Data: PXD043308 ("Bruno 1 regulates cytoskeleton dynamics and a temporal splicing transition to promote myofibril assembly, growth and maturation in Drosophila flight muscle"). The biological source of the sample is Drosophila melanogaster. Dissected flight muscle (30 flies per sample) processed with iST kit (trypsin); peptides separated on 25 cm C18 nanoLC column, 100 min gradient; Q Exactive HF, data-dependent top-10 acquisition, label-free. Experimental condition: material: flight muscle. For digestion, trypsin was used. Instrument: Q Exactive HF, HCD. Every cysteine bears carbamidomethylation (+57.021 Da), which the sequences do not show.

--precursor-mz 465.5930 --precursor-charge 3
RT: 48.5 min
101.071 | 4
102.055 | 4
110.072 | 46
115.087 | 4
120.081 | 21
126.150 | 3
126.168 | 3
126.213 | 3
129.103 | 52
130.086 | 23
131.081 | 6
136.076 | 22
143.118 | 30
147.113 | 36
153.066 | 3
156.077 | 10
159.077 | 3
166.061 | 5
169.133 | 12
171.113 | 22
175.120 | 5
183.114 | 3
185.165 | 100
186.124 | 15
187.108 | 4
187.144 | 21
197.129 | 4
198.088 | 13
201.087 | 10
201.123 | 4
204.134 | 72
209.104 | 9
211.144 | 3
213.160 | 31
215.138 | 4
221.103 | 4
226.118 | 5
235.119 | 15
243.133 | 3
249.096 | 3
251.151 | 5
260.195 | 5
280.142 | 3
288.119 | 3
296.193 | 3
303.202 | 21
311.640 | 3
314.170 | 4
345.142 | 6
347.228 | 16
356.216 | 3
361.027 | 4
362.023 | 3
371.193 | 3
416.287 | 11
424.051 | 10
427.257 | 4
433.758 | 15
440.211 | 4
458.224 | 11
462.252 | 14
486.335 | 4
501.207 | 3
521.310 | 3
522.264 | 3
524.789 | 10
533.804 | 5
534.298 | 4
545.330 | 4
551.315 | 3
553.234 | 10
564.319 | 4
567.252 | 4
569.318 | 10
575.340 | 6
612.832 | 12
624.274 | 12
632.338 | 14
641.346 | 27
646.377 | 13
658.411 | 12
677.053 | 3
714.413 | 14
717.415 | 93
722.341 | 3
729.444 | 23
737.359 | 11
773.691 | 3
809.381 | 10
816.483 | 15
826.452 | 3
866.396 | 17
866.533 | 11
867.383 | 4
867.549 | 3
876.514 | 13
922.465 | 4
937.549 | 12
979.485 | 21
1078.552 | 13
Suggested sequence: IGSAEAHAIELVGK
ID confidence: 99%
Mods: none
Elemental formula: C61H103N17O20
Calculated mass: 1393.7565 Da
Explained intensity: 45%
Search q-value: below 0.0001
Protein match: Flotillin-2 (Flo2, O61492)
Taxon: Drosophila melanogaster
Observed mass: 1393.757 Da
Peaks accounted for: {"imm E": 102.06, "imm H": 110.07, "y1-H2O": 129.10, "y1-NH3": 130.09, "a2": 143.12, "y1": 147.11, "b2": 171.11, "y2-H2O": 186.12, "y2-NH3": 187.11, "y2": 204.13, "int(AHA)": 280.14, "int(SAE)": 288.12, "y3": 303.20, "int(AIE)": 314.17, "int(GSAE)": 345.14, "int(IEL)": 356.22, "y4": 416.29, "int(AIEL)": 427.26, "y8^2+": 433.76, "b5-H2O": 440.21, "b5": 458.22, "y10-H2O^2+": 524.79, "y10^2+": 533.80, "y5": 545.33, "y11^2+": 569.32, "y12^2+": 612.83, "y13-H2O^2+": 632.34, "y13^2+": 641.35, "y6": 658.41, "y7": 729.44, "b8": 737.36, "y9": 937.55, "b10": 979.49}
Looks chimeric with: IVAALDSIK (2+, m/z 465.29): b2 213.16, y2 260.20, y3 347.23, y5 575.34, y6 646.38, y7 717.42, y8 816.48